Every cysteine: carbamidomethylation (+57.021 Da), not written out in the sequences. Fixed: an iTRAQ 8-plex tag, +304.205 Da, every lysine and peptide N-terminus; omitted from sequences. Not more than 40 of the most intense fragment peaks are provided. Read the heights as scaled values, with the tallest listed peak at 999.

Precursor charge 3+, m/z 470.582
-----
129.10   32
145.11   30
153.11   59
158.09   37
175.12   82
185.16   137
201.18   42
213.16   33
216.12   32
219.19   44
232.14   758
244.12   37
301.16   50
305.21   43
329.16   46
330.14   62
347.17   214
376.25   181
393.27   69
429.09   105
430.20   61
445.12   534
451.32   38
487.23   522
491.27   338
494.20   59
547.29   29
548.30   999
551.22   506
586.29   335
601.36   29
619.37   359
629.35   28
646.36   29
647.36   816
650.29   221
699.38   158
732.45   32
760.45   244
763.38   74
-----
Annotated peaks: {"y_1 +R": 175.12, "y_2 +G": 232.14, "y_3 +D": 347.17, "y_4 +M[+15.9949]": 494.20, "y_5 +G": 551.22, "y_6 +V": 650.29, "y_7 +L": 763.38, "b_1 +A": 376.25, "b_2 +D": 491.27, "b_3 +G": 548.30, "b_4 +V": 647.36, "b_5 +L": 760.45, "y_1-17": 158.09, "y_3-18": 329.16, "y_3-17": 330.14, "y_4-64": 430.20, "y_5-64": 487.23, "y_6-64": 586.29, "y_7-64": 699.38, "b_4-18": 629.35, "a_4": 619.37, "a_5": 732.45, "internal VL-28": 185.16, "internal VL": 213.16, "intact tag": 305.21}
Shortlist:
1. ADGVLVGM[+15.9949]DGR [99%]
Mods: oxidation on M8; Calculated monoisotopic mass: 1408.7287 Da; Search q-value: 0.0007; Neutral mass: 1408.724 Da; Residues whose order the peaks leave open: none

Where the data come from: The sample was taken from Rattus rattus. Digestion of the proteins employed trypsin. Instrument and fragmentation method: LTQ Orbitrap Velos, HCD.